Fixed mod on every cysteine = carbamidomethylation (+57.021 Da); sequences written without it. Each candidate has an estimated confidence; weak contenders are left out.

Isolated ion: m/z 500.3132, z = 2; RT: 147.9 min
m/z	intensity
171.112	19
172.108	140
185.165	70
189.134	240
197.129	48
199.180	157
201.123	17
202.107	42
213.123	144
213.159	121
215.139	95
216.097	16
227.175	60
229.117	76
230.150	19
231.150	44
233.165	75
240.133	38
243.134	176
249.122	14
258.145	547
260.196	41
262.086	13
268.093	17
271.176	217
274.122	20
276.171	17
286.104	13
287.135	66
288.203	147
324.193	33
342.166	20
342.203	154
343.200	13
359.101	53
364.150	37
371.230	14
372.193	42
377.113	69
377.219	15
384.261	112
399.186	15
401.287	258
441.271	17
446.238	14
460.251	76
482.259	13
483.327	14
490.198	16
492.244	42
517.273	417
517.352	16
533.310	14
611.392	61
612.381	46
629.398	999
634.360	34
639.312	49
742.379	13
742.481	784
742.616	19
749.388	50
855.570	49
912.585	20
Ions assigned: {"y2 +LR": 288.203, "y3 +I": 401.287, "y5 +VE": 629.398, "y6 +L": 742.481, "b2 +EK": 258.145, "b3 +L": 371.230, "y2-NH3": 271.176, "y3-NH3": 384.261, "y5-H2O": 611.392, "b2-H2O": 240.133, "a2": 230.150, "int. LV-CO": 185.165, "int. IL-CO": 199.180, "int. VE-CO": 201.123, "int. LV": 213.159, "int. EI-CO": 215.139, "int. IL": 227.175, "int. VE": 229.117, "int. EI": 243.134, "int. LVE-H2O": 324.193, "int. LVE": 342.203}
First choice: EKLVEILR
Est. probability: 0.70
Alternatives: nothing close
Probably co-isolated: KFTDFIDTCLIK (3+, m/z 500.93): y2 260.196, b2 276.171, b3 377.219, b4 492.244, y4 533.310, y5 634.360, b5 639.312, y6 749.388

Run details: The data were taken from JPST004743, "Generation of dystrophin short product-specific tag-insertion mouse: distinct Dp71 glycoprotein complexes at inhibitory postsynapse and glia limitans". The analysed material came from Mus musculus. Proteins were proteolysed with trypsin. Acquisition details: instrument Q Exactive, fragmentation HCD.